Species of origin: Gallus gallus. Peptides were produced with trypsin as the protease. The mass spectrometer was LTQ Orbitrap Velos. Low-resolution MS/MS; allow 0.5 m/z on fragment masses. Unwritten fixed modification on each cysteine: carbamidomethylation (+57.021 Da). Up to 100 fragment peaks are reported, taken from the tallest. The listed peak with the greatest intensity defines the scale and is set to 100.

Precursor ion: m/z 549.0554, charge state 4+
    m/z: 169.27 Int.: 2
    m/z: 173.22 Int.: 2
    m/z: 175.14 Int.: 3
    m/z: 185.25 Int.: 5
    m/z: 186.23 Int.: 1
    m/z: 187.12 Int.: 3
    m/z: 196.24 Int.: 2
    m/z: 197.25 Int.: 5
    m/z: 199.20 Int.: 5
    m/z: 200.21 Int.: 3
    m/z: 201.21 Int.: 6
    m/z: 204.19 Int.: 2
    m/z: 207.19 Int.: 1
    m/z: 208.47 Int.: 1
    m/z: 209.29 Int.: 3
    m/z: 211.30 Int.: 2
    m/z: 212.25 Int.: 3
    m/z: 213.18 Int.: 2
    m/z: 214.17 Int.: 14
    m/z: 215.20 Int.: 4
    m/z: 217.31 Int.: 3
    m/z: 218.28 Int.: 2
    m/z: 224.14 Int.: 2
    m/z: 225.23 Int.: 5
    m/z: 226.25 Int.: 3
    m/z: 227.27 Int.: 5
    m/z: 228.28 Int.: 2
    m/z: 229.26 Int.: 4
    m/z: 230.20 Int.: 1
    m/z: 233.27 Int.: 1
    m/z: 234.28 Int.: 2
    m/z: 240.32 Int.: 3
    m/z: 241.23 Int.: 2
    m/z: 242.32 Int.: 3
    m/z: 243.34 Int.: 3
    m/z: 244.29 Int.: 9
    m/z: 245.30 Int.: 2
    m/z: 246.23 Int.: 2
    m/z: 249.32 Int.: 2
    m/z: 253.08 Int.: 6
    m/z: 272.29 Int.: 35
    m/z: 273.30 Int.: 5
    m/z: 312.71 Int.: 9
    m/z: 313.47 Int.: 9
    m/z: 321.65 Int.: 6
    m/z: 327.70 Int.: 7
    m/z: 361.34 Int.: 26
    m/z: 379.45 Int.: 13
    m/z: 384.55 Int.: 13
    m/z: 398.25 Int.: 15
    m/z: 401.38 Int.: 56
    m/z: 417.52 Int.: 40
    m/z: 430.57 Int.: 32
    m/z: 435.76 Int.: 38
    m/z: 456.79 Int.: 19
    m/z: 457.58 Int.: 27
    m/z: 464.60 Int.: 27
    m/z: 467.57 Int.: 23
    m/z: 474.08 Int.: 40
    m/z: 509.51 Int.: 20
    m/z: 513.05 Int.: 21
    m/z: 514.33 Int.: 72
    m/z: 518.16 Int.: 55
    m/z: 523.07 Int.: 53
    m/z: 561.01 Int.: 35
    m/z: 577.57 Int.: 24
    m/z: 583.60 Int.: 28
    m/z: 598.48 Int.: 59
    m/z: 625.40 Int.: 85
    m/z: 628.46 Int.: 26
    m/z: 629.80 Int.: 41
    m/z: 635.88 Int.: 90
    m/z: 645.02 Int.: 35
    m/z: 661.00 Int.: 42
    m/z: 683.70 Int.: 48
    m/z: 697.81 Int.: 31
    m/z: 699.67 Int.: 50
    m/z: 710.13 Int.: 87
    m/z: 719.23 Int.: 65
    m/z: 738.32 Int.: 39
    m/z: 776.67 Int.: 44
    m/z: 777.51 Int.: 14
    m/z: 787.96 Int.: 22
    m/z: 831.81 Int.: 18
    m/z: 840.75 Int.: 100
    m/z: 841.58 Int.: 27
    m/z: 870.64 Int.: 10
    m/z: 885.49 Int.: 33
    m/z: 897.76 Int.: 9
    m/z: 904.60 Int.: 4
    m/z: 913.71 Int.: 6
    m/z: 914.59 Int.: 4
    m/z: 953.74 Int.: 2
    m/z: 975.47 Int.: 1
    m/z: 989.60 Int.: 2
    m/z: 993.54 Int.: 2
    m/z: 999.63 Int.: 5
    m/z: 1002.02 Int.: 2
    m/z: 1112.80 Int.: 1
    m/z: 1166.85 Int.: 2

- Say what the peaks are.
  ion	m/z
y1	175.14
y2	272.29
y3	401.38
y6^2	379.45
b2	229.26
b7^2	398.25
b10	1166.85
b12^2	683.70
b13^2	719.23
b14^2	776.67
b14^3	518.16
b15^2	840.75
b15^3	561.01
b16^3	598.48
b13-18^2	710.13
b15-18^2	831.81
y4 or y9^2	514.33

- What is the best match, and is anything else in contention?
  IDRLALLNEKQAADQLEPR - almost certain, 99%

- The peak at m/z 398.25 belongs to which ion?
  m/z 398.25 is b7^2: the first 7 residues (IDRLALL), charge 2+.

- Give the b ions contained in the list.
  b2, b7, b10, b12, b13, b14, b15 and b16.